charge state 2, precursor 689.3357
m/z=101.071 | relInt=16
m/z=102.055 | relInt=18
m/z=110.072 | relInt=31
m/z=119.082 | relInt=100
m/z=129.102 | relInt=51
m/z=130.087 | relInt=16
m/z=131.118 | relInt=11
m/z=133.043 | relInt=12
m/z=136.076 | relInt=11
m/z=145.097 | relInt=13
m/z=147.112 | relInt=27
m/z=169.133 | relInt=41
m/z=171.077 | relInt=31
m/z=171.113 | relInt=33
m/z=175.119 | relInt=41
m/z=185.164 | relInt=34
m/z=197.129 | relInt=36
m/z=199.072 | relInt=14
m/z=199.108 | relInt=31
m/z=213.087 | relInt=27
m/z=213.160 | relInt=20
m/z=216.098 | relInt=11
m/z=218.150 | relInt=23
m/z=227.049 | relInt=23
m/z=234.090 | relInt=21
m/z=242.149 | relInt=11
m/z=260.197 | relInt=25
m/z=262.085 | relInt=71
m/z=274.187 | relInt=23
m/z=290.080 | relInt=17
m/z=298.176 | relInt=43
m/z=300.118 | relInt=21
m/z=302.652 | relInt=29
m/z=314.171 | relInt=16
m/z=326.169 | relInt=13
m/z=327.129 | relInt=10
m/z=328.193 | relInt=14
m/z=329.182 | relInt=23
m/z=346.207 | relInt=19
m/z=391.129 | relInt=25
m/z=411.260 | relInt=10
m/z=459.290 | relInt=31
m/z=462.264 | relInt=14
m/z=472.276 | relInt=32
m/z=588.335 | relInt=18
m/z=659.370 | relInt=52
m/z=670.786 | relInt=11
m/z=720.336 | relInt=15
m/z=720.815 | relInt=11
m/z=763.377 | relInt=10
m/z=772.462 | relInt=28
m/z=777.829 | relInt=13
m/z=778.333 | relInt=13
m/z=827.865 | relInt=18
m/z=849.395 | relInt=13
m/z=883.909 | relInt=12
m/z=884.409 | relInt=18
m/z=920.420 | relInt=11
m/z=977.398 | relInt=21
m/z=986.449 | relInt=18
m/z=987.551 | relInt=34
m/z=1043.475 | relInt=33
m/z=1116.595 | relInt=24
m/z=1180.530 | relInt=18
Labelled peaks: y1 +K = 147.112 | y2 +A = 218.150 | y3 +Q = 346.207 | y4 +L = 459.290 | y5 +E = 588.335 | y6 +A = 659.370 | y7 +L = 772.462 | y9 +SQ = 987.551 | y10 +E = 1116.595 | b2 +TC(cam) = 262.085 | b3 +E = 391.129 | y1-H2O = 129.102 | y1-NH3 = 130.087 | y3-NH3 = 329.182 | a2 = 234.090 | internal LAE = 314.171 | imm(Q) = 101.071 | imm(E) = 102.055 | imm(C(cam)) = 133.043
Best hit: TC(cam)ESQLAELQAK
Conf.: very strong, 99%
Mods: carbamidomethylation on C2
Calculated monoisotopic mass: 1376.6606 Da
Mass error: -2.7 ppm
Backbone bonds with an ion: 9 of 11
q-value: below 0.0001
Source protein: Myosin heavy chain (EmuJ_000920900, A0A068YE18)
Order not fixed by the main ion series: T1-C2, S4-Q5
Apparently also in the isolation window: TPVIVDVC(cam)HGHEEESSIR, charge 3, m/z 688.66; its peaks: y1 = 175.119 | b2 = 199.108 | b3 = 298.176 | b4 = 411.260 | y4 = 462.264 | y7 = 849.395 | y8 = 986.449 | y9 = 1043.475 | y10 = 1180.530

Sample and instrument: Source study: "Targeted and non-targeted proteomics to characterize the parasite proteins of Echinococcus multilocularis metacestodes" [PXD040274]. The sample material stems from Echinococcus multilocularis. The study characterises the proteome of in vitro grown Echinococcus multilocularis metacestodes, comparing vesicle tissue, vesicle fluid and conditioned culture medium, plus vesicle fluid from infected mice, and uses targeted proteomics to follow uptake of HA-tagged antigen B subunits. Recorded for this sample: material: metacestode vesicle tissue; method: nanoLC C18, Q Exactive, data-dependent label-free. Cleaved with trypsin. The experiment used HCD for fragmentation.